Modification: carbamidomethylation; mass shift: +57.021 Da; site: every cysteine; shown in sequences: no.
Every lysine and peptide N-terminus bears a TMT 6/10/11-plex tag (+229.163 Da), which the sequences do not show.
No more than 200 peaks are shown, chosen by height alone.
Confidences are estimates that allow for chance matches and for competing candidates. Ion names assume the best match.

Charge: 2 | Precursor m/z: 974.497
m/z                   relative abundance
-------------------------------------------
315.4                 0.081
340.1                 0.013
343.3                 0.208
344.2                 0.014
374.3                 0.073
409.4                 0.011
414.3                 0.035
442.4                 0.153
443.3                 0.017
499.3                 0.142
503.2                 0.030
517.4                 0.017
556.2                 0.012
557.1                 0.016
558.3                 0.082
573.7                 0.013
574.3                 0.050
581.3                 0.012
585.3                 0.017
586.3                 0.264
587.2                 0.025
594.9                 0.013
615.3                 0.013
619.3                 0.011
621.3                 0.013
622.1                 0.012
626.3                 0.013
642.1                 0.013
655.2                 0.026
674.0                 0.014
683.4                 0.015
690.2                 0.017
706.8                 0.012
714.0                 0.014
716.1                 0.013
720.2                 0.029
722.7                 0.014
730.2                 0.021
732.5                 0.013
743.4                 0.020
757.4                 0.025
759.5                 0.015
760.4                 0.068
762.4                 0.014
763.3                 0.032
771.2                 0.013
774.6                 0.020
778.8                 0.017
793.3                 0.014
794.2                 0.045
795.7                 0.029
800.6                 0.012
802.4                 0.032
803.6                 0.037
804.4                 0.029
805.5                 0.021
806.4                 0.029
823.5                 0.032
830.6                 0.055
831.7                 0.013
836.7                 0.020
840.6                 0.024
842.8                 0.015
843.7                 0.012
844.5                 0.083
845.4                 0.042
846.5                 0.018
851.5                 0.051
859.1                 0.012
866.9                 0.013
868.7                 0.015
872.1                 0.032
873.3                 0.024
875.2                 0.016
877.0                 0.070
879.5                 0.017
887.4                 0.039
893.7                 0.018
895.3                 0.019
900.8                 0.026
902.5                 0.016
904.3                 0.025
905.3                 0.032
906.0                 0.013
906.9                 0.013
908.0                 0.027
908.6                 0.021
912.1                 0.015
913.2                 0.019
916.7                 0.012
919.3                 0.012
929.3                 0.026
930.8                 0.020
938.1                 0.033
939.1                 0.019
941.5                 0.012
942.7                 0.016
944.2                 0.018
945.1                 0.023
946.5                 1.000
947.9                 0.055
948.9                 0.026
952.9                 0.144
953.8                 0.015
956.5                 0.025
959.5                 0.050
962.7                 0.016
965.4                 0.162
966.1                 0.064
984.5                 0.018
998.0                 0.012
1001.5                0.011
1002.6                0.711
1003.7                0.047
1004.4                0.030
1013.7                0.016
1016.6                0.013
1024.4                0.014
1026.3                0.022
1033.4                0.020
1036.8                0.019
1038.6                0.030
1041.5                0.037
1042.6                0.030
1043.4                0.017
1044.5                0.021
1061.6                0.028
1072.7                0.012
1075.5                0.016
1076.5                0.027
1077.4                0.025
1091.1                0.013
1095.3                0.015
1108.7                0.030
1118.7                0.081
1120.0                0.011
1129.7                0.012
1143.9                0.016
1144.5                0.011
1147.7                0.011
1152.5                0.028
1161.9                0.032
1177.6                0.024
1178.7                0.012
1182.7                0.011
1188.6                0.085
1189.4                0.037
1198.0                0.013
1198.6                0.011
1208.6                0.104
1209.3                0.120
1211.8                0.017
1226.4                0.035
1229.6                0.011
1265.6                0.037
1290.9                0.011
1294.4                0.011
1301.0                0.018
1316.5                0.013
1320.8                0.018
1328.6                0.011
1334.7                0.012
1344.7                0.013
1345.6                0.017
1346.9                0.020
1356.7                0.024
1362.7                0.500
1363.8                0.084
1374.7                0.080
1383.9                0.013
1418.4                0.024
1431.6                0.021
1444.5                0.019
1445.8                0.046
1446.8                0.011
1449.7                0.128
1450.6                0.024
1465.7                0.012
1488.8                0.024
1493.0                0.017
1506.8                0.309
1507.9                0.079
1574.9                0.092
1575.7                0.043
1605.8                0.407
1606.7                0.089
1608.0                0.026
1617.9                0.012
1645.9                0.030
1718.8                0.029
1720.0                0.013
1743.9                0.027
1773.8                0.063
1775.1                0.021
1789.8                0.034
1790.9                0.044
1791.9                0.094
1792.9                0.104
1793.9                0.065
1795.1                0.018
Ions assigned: y3 +AQR 374.3 | y4 +E 503.2 | y5 +A 574.3 | y6 +W 760.4 | y7 +W 946.5 | y8 +D 1061.6 | y9 +G 1118.7 | y10 +F 1265.6 | y11 +P 1362.7 | y12 +S 1449.7 | y13 +G 1506.8 | y14 +V 1605.8 | b1 +I 343.3 | b2 +V 442.4 | b3 +G 499.3 | b4 +S 586.3 | b6 +PF 830.6 | b8 +GD 1002.6 | b9 +W 1188.6 | b10 +W 1374.7 | b11 +A 1445.8 | b12 +E 1574.9 | b13 +A 1645.9 | b14 +Q 1773.8 | y6-17 743.4 | y8-17 1044.5 | y13-18 1488.8 | b10-18 1356.7 | a1 315.4 | a2 414.3 | a4 558.3 | prec-18(2+) 965.4 | b2 isotope 443.3 | b4 isotope 587.2 | b6 isotope 831.7 | b8 isotope 1003.7 | y11 isotope 1363.8 | b11 isotope 1446.8 | y12 isotope 1450.6 | y13 isotope 1507.9 | b12 isotope 1575.7 | y14 isotope 1606.7
Peptide candidates:
  IVGSPFGDWWAEAQR (very high)
Theoretical neutral mass: 1946.9842 Da
Intensity explained: 59%
Cleavages seen: 14 of 14
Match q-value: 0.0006
From protein: Pyruvate kinase (PAPYR_2886, A0ABQ8UQU1)
Residues: 346-360
Order taken from the database: none

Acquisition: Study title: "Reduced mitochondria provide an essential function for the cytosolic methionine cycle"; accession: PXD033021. Sample organism: Paratrimastix pyriformis. Digestion protease: trypsin. How were the spectra acquired? On Orbitrap Fusion, using CID. Fragment masses are of low resolution, good to about 0.5 m/z.